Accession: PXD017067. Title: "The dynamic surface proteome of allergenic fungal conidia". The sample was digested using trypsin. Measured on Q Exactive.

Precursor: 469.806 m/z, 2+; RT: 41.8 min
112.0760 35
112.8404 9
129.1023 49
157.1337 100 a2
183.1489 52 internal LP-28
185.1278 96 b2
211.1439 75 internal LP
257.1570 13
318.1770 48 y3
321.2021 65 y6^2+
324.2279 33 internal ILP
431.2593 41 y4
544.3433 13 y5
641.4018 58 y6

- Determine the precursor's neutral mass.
  It comes to 937.597 Da, via (m/z − 1.00728) × 2.

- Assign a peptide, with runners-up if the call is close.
  AILPIIKGN (confidence 0.98)

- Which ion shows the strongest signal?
  m/z 157.1337 is labelled a2, which refers to the first 2 residues (AI), charge 1+, minus CO.